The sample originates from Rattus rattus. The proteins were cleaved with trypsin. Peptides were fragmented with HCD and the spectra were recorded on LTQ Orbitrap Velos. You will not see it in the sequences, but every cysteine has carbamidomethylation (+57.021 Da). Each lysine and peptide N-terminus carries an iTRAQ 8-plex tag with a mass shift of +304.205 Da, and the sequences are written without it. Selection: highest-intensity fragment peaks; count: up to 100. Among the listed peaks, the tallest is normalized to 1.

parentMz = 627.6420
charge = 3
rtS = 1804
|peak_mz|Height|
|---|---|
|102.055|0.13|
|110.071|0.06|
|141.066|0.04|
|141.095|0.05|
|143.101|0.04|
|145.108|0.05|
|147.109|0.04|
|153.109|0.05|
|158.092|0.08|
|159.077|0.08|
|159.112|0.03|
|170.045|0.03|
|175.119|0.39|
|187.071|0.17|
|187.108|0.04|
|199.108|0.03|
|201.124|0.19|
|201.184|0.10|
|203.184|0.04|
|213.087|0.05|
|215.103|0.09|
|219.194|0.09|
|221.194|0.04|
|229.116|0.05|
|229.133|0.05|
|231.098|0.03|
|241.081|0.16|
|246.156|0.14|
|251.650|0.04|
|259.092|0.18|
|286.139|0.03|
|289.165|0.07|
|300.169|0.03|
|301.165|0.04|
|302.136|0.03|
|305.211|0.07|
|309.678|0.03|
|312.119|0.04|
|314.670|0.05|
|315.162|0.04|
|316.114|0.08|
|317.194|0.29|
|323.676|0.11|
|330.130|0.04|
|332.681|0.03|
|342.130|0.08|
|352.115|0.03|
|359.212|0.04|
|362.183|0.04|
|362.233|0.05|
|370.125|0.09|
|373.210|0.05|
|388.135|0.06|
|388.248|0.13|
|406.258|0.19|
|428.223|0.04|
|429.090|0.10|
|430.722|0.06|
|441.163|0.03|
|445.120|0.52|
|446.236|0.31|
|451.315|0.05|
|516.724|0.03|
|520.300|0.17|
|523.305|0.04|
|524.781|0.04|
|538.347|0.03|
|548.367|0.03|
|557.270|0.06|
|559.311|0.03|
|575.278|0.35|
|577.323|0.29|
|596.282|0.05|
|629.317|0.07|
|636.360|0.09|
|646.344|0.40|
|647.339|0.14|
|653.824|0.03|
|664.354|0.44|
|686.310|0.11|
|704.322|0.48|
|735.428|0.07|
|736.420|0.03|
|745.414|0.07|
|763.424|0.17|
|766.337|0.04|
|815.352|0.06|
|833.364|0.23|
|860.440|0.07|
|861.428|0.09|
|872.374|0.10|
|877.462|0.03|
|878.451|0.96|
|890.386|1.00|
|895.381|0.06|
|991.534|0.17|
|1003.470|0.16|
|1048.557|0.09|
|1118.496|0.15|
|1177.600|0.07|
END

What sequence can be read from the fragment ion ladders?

The precursor at m/z 627.6420, charge 3+, has a neutral mass of 1879.904 Da.

From a start of water plus a proton (19.018), the y ions read from the C-terminal end:
y1 175.119: +156.101 = R
y2 246.156: +71.037 = A
y3 317.194: +71.038 = A
y4 446.236: +129.042 = E
y5 575.278: +129.042 = E
y6 704.322: +129.044 = E
y7 833.364: +129.042 = E
y8 890.386: +57.022 = G
y9 1003.470: +113.084 = L/I
y10 1118.496: +115.026 = D
End of the y ladder to MH+: 762.42 = a gap that this step does not resolve

b-ion ladder, read starting at the N-terminus, from a single proton (1.007):
b1 406.258: +405.251 = T with the terminal +304.21
b2 520.300: +114.042 = N
b3 577.323: +57.023 = G
b4 664.354: +87.031 = S
b5 763.424: +99.070 = V
b6 878.451: +115.027 = D
b7 991.534: +113.083 = L/I
b8 1048.557: +57.023 = G
b9 1177.600: +129.043 = E

The matching sequence is TNGSVDLGEEEEAAR, which has a calculated mass of 1879.907 Da. Telling L from I takes more than these masses.

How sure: secure, 99%
Fragment ions:
ion	m/z
y1	175.119
y2	246.156
y3	317.194
y4	446.236
y5	575.278
y6	704.322
y7	833.364
y8	890.386
y9	1003.470
y10	1118.496
b1	406.258
b2	520.300
b3	577.323
b4	664.354
b5	763.424
b6	878.451
b7	991.534
b8	1048.557
b9	1177.600
y1-NH3	158.092
y2-NH3	229.133
y3-NH3	300.169
y4-H2O	428.223
y5-H2O	557.270
y6-H2O	686.310
y7-H2O	815.352
y8-H2O	872.374
b3-H2O	559.311
b4-H2O	646.344
b5-H2O	745.414
b6-H2O	860.440
b6-NH3	861.428
a4	636.360
a5	735.428
internal GE-CO	159.077
internal SV-CO	159.112
internal GE	187.071
internal SV	187.108
internal DL-CO	201.124
internal VD	215.103
internal DL	229.116
internal EE-CO	231.098
internal EE-H2O	241.081
internal EE	259.092
internal DLG	286.139
internal SVD	302.136
internal EEA-H2O	312.119
internal GEE	316.114
internal EEA	330.130
internal EEE-H2O	370.125
internal EEE	388.135
imm(E)	102.055
whole tag	305.211
b4-H2O 13C	647.339
a5 13C	736.420